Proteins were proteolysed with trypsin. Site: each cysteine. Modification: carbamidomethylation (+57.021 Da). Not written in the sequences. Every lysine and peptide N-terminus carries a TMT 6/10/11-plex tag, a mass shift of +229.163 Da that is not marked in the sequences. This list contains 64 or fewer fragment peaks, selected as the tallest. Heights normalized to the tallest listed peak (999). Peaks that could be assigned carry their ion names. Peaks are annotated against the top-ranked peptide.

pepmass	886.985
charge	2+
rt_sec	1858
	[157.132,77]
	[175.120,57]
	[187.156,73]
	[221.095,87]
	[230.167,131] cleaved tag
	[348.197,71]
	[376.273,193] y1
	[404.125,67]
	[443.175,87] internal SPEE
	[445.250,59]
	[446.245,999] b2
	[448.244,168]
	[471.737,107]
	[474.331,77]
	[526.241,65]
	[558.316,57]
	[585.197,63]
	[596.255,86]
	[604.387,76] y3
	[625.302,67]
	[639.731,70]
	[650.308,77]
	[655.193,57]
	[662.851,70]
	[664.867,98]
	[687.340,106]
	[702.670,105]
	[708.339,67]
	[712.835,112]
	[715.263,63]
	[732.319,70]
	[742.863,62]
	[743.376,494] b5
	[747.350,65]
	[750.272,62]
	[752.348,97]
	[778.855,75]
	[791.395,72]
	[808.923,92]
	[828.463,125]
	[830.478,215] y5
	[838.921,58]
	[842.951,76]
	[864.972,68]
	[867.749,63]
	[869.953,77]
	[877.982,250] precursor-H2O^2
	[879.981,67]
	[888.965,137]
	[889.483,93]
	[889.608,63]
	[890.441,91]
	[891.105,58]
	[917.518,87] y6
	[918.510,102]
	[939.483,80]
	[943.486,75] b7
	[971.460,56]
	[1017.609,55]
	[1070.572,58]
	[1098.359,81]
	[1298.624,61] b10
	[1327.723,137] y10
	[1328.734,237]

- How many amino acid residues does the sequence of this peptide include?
  The peptide has 12 residues.

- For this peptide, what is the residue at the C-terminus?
  Lysine (K).

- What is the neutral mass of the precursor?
  By the relation M = (m/z − 1.00728) × 2, M is 1771.955 Da.

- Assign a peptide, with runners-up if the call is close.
  TDPAELSPEEVK
ID confidence: confident, 99%

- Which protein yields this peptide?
  Formate tetrahyrofolate ligase (HaLaN_32056, A0A6A0AJ29, Haematococcus lacustris), residues 13 to 24.

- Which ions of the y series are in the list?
  y1, y3, y5, y6 and y10.